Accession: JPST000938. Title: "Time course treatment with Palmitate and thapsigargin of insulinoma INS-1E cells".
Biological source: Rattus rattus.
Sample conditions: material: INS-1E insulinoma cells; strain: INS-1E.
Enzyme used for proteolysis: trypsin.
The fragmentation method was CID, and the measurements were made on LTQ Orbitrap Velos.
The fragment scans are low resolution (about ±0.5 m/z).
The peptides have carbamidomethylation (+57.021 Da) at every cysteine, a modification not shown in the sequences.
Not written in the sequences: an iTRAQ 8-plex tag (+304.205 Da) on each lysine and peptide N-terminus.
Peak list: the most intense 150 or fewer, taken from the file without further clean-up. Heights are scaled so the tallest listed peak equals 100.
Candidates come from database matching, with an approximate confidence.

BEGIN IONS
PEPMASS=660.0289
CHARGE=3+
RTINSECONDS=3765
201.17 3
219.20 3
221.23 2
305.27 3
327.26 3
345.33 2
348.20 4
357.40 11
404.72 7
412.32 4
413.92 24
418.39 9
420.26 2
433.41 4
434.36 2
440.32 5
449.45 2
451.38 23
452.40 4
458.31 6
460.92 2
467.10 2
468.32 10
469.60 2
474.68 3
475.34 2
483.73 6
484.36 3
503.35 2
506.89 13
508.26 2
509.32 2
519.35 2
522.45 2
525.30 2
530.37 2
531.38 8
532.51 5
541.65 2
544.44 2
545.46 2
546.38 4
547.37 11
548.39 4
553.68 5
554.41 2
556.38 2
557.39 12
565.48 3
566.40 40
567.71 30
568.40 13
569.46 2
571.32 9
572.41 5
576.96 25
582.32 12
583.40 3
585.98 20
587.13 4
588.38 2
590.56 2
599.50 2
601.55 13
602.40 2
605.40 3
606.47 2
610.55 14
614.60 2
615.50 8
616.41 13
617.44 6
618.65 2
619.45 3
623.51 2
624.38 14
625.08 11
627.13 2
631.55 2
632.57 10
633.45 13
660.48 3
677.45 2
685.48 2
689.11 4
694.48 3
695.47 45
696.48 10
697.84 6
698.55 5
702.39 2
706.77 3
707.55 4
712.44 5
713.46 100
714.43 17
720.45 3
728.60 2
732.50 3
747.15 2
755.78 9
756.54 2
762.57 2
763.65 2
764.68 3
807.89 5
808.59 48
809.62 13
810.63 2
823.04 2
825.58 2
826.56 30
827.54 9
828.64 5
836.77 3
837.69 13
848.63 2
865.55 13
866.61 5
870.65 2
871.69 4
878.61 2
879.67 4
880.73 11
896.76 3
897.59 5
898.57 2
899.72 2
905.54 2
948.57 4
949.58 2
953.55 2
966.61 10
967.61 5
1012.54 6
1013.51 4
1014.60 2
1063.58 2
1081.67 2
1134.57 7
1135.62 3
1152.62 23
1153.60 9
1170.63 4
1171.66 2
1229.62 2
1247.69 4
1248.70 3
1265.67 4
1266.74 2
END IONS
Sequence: YNILGTN[Deamidated]AIM[Oxidation]DK - 0.98
Calculated mass: 1977.0702 Da | Cleavages seen: 11 of 11 | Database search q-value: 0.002 | From protein: Heterogeneous nuclear ribonucleoprotein U-like 1 (Hnrnpul1, D4A962) | Residues: 452-463 | Order taken from the database: none
Peak labels: 713.46 (y3), 808.59 (b4), 695.47 (b3), 566.40 (y2), 826.56 (y4), 576.96 (b8^2 or y8-18^2), 413.92 (y4^2), 1152.62 (b8 or y8-18), 451.38 (y1), 585.98 (y8^2), 714.43 (y3 13C), 624.38 (b9-18^2), 506.89 (y6^2), 865.55 (b5), 633.45 (b9^2 or y9-18^2), 809.62 (b4 13C), 557.39 (y7^2), 582.32 (b2), 357.40 (y3^2), 696.48 (b3 13C), 966.61 (b6), 468.32 (b1), 827.54 (y4 13C), 1012.54 (y6), 440.32 (a1), 967.61 (b6 13C), 897.59 (y5), 866.61 (b5 13C), 1170.63 (y8), 1013.51 (y6 13C), 452.40 (y1 13C), 583.40 (b2 13C), 554.41 (a2), 898.57 (y5 13C), 1171.66 (y8 13C), 1081.67 (b7)